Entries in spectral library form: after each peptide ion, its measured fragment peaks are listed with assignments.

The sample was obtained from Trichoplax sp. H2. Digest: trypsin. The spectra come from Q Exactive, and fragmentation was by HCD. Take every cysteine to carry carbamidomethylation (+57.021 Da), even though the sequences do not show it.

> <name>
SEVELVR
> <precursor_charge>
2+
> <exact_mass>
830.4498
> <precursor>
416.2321
60.045 1176 = a1
70.066 2066
72.081 6269 = imm V
74.060 726
84.045 944 = imm E-H2O
84.081 1368
86.097 9999 = imm L/I
87.056 183
88.039 169
96.753 694
96.760 682
101.071 382
102.055 1081 = imm E
110.072 1398
116.070 189
117.065 169
120.081 811
126.055 760
128.298 164
129.066 263
129.102 1545
130.086 773
132.192 157
136.075 850
141.102 186
143.118 381
147.113 1087
154.049 949
155.081 196
158.092 221 = y1-NH3
171.076 638
173.092 710
175.119 1837 = y1
185.165 3808 = int(LV-CO)
187.144 872
188.144 153
189.087 4038 = a2
197.129 281
199.180 200
201.121 236 = int(EV-CO)
213.160 599 = int(LV)
215.138 796
217.081 3205 = b2
229.117 368 = int(EV)
231.096 202
242.151 265
272.170 360
273.132 191
274.186 306 = y2
288.202 898
313.010 161
342.203 183 = int(VEL)
351.203 597
362.476 179
366.688 307
377.204 294
381.188 224
387.269 842 = y3
489.213 267
516.314 1307 = y4
615.381 1354 = y5
619.324 345
769.202 155
$$$$
Conf.: 0.98